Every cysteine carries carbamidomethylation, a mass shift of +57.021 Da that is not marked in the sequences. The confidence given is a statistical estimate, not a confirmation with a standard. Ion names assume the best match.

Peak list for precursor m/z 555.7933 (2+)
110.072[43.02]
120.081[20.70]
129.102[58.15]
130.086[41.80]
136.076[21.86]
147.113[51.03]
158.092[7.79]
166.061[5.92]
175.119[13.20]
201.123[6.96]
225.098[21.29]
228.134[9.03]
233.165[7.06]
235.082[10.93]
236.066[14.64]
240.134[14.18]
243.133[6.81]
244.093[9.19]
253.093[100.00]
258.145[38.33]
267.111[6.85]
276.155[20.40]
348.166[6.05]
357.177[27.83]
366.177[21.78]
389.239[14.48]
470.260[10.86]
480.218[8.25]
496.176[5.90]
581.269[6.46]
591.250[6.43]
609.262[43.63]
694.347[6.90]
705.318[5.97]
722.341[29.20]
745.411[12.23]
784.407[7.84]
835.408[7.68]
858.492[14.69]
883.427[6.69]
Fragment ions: y_1 +K (147.113), y_2 +E (276.155), y_3 +I (389.239), y_6 +NEI (745.411), y_7 +L (858.492), b_2 +DH (253.093), b_3 +L (366.177), b_4 +N (480.218), b_5 +E (609.262), b_6 +I (722.341), y_1-H2O (129.102), y_1-NH3 (130.086), y_2-H2O (258.145), b_2-H2O (235.082), b_3-H2O (348.166), b_5-H2O (591.250), b_6-NH3 (705.318), a_2 (225.098), a_5 (581.269), a_6 (694.347), internal-LN (228.134), internal-EI (243.133), internal-NE (244.093), internal-LNE (357.177), internal-LNEI (470.260), immonium H (110.072)
ID: DHLNEIIEK - 99%
Monoisotopic mass: 1109.5717 Da
Bond coverage: 7 of 8
Stretches of unproven order: D1-H2

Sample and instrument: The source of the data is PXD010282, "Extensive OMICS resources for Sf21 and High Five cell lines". Species listed for the study: Spodoptera frugiperda and Trichoplusia ni. The sample: strain: Sf21; material: cells; extract: tryptic peptides, high pH reversed-phase prefractionated; method: MaxQuant Andromeda peak list, HCD FTMS. The sample was digested using trypsin. Note that fragments of known charge are reported as if singly charged.